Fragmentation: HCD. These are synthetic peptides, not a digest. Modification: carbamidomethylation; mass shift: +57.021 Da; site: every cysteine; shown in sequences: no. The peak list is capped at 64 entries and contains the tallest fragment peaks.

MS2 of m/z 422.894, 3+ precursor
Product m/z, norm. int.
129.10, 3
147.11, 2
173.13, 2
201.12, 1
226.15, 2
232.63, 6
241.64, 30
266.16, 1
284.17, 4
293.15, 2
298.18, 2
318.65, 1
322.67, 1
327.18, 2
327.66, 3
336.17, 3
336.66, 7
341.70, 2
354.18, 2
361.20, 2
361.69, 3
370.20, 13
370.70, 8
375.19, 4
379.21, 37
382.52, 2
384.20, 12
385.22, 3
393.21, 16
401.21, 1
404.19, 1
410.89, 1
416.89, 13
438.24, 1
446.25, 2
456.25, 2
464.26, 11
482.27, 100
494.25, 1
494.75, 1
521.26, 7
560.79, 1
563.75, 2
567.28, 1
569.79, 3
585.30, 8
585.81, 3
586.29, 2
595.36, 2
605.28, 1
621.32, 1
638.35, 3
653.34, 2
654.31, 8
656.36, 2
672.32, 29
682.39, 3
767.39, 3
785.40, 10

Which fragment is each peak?
147.11 y(1); 284.17 y(2); 385.22 y(3); 482.27 y(4); 241.64 y(4)^2; 595.36 y(5); 298.18 y(5)^2; 682.39 y(6); 341.70 y(6)^2; 521.26 y(9)^2; 226.15 b(2); 456.25 b(4); 293.15 b(5)^2; 672.32 b(6); 336.66 b(6)^2; 785.40 b(7); 393.21 b(7)^2; 560.79 b(10)^2; 129.10 y(1)-18; 266.16 y(2)-18; 464.26 y(4)-18; 232.63 y(4)-18^2; 438.24 b(4)-18; 567.28 b(5)-18; 654.31 b(6)-18; 327.66 b(6)-18^2; 767.39 b(7)-18; 384.20 b(7)-18^2; 416.89 parent-18^3; 173.13 int. SI-28; 201.12 int. SI; 336.17 int. PTH

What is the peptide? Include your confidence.
  PKTEESIPTHK - high

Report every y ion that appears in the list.
y1, y2, y3, y4, y5, y6 and y9.

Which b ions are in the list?
b2, b4, b5, b6, b7 and b10.